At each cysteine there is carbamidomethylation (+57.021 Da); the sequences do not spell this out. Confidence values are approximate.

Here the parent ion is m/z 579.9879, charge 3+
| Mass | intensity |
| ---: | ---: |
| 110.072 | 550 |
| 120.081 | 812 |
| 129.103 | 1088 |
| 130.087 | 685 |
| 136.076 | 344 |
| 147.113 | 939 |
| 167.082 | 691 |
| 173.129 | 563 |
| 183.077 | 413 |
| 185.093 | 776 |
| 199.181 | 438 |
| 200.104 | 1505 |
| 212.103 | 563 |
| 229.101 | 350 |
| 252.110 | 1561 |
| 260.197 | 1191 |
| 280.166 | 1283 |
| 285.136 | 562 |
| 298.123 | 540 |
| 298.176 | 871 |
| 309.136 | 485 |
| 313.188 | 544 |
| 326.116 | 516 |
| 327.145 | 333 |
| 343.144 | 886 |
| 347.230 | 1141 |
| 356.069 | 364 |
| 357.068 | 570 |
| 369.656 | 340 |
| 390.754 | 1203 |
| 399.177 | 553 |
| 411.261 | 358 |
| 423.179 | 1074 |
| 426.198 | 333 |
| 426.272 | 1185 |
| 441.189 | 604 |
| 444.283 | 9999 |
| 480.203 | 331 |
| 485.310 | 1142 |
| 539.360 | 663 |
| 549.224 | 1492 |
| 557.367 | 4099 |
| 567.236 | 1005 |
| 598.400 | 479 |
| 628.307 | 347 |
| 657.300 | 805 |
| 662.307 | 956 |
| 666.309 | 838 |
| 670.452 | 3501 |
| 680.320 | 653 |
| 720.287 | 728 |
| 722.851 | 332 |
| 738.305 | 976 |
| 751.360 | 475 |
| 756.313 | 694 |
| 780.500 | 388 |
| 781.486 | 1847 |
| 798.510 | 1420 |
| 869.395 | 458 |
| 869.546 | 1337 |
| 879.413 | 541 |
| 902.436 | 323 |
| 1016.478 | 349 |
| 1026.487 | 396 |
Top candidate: (ac)-FHNPMSIAQILPSLK, firm
PTMs: acetylation on the N-terminus
Molecular formula: C80H128N20O21S
Precursor error: +7.8 ppm
Bond coverage: 11 of 14
From protein: Cobalamin binding intrinsic factor (CBLIF, P27352)
Residues: 262-276
Observed mass: 1736.942 Da
Order not fixed by the main ion series: F1-H2, P4-S6
Peaks accounted for: 110.072 (imm. H); 120.081 (imm. F); 129.103 (y1-18); 130.087 (y1-17); 147.113 (y1); 167.082 (internal PS-18); 185.093 (internal PS); 200.104 (internal AQ); 212.103 (internal NP); 229.101 (internal PM); 252.110 (internal HN); 260.197 (y2); 280.166 (internal LPS-18); 298.176 (internal LPS); 309.136 (b2-18); 313.188 (internal IAQ); 327.145 (b2); 343.144 (internal NPM); 347.230 (y3); 369.656 (b6-18(2+)); 390.754 (y7-18(2+)); 411.261 (internal ILPS); 423.179 (b3-18); 426.198 (b7-18(2+)); 426.272 (y4-18); 441.189 (b3); 444.283 (y4); 480.203 (internal HNPM); 539.360 (y5-18); 557.367 (y5); 670.452 (y6); 738.305 (b6-18); 756.313 (b6); 780.500 (y7-18); 781.486 (y7-17); 798.510 (y7); 869.395 (b7); 869.546 (y8)

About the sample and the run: The sample was prepared from Homo sapiens. Enzymatic digestion was performed using trypsin. Fragmentation: HCD.